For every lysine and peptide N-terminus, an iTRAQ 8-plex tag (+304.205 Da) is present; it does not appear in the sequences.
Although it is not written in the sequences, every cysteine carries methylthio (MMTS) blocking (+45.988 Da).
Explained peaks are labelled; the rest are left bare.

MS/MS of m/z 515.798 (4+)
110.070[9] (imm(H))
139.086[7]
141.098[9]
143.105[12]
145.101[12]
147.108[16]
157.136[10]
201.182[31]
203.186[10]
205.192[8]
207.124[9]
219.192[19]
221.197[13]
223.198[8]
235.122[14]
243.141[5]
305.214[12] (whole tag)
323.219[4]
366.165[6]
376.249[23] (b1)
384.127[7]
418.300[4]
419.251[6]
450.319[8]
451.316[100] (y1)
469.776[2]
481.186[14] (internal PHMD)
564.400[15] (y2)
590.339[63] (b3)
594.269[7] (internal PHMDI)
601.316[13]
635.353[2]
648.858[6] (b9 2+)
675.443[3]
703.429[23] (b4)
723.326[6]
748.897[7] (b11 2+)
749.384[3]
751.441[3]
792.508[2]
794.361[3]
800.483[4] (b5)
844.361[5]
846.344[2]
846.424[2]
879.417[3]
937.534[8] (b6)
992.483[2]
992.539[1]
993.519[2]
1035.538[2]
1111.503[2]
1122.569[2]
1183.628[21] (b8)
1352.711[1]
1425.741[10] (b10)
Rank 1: AVDIPHMDIEALK
Reliability: near certain
Modified residues: only the fixed ones; Chemical formula: C78[13C]14H154N22[15N]2O26S; Matched intensity: 53%; Bonds covered: 10 of 12; From protein: Large ribosomal subunit protein uL1 (RPL10A, P62906); Protein positions: 79-91; Residues whose order the peaks leave open: V2-D3, M7-D8

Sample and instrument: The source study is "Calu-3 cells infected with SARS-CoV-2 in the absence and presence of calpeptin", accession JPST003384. Species: Homo sapiens. Sample conditions: strain: Calu-3; material: cells. Proteins were subjected to digestion with trypsin. MS/MS acquired on TripleTOF 5600.